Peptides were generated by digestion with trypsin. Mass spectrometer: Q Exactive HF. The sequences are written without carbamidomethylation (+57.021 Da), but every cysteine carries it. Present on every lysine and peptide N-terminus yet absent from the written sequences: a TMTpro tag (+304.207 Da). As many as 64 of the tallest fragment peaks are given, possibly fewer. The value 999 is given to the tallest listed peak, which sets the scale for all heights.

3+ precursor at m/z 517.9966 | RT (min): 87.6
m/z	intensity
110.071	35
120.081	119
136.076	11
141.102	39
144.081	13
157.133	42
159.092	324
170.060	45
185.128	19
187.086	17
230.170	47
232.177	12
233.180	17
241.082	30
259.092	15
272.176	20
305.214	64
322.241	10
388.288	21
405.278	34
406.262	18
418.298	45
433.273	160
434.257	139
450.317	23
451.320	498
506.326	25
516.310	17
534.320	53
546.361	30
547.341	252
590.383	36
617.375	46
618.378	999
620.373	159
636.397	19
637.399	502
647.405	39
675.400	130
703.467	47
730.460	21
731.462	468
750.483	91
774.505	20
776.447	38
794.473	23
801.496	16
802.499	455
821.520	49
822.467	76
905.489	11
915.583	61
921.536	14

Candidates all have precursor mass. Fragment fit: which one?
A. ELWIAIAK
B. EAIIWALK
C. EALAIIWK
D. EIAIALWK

EIAIALWK, labeled D.

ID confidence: near certain, 99%
Annotated peaks: 618.378 b3+ | 637.399 y2+ | 451.320 y1+ | 731.462 b4+ | 802.499 b5+ | 159.092 immonium W | 547.341 b2+ | 620.373 y2-NH3+ | 434.257 b1+ | 750.483 y3+ | 305.214 tag ion | 915.583 b6+ | 821.520 y4+ | 703.467 a4+ | 157.133 int. IA-CO | 590.383 a3+ | 774.505 a5+ | 185.128 int. IA | 406.262 a1+